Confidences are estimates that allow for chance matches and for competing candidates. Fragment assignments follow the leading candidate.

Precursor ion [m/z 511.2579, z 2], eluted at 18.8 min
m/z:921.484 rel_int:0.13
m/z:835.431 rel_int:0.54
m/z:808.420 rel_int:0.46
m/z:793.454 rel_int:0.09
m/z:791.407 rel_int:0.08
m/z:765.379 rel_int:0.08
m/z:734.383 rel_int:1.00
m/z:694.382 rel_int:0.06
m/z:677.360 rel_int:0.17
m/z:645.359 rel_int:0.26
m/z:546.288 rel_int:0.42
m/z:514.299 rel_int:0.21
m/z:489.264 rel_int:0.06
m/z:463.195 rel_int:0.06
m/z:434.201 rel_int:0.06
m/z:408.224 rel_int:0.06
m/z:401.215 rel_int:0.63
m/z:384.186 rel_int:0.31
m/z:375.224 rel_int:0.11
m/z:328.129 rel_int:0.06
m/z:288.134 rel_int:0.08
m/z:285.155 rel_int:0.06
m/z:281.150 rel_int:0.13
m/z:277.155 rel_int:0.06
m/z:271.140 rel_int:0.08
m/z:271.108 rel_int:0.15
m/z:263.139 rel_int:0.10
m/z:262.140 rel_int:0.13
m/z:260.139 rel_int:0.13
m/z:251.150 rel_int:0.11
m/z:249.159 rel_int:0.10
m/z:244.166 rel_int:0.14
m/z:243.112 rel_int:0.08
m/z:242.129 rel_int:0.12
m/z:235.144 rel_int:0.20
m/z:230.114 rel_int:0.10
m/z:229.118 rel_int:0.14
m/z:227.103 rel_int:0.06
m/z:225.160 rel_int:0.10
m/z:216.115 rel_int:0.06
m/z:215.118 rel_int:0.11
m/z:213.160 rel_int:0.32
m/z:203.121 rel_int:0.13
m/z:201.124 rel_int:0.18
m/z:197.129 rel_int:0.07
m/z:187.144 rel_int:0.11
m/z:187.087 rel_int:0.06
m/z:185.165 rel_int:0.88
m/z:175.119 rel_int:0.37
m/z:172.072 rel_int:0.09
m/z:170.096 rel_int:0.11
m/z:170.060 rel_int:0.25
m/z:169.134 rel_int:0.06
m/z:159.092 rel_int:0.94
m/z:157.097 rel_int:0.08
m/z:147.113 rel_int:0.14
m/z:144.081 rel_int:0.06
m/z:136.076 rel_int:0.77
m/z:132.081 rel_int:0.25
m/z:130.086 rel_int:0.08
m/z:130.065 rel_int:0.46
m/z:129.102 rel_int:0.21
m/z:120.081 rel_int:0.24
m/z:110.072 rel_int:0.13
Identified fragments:
m/z 136.076: Y immonium
m/z 159.092: W immonium
m/z 175.119: y1
m/z 260.139: a2
m/z 288.134: b2
m/z 384.186: y3-NH3
m/z 401.215: y3
m/z 514.299: y4
m/z 677.360: y5
m/z 734.383: y6
m/z 835.431: y7
Best candidate: WTGYLPER (very high, 99%)
Modified residues: none; Molecular formula: C48H68N12O13; Precursor error: -1.6 ppm; Explained intensity: 39%; Cleavages seen: 6 of 7; Protein match: Histidine--tRNA ligase, mitochondrial (HTS1, P07263); Location: 439-446

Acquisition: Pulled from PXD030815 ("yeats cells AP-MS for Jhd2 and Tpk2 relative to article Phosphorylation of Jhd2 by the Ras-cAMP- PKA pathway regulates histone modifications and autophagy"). In terms of species, the sample is from Saccharomyces cerevisiae. The proteins were cleaved with trypsin. Which instrument and fragmentation? Q Exactive HF and HCD.